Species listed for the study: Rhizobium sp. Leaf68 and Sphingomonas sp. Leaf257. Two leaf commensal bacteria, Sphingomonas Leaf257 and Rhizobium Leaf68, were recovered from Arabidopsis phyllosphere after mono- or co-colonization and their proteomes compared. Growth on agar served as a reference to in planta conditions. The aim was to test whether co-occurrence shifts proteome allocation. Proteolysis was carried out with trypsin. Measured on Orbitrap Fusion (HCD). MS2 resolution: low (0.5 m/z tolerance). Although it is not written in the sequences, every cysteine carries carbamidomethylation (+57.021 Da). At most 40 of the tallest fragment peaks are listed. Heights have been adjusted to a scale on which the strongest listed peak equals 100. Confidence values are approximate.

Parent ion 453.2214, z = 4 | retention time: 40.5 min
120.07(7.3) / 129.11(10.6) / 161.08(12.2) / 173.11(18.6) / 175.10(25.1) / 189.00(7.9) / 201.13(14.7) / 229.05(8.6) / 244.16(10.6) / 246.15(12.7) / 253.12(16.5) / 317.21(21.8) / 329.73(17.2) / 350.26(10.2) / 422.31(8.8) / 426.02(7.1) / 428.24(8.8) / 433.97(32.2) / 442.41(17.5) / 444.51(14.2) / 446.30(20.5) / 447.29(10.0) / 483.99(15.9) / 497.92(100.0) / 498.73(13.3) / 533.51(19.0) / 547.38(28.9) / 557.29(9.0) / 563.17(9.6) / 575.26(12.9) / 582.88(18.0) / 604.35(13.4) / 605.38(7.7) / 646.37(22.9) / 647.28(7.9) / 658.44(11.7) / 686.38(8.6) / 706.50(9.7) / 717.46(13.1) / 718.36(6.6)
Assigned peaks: y1 (175.10), y2 (246.15), y3 (317.21), y4 (446.30), y5 (575.26), y6 (646.37), y7 (717.46), y13²⁺ (686.38), b2 (253.12), b7²⁺ (433.97), b8²⁺ (497.92), b9²⁺ (547.38), b10²⁺ (582.88), y4-H2O (428.24), y5-H2O (557.29), y6 iso1 (647.28), y7 iso1 (718.36)
Best match: HDWGRVDQVAAEEAAR, secure
PTMs: none
Elemental formula: C76H116N26O26
Error: +0.6 ppm
Explained intensity: 57%
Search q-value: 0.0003
Observed mass: 1808.856 Da
Residues whose order the peaks leave open: H1-D2, G4-D7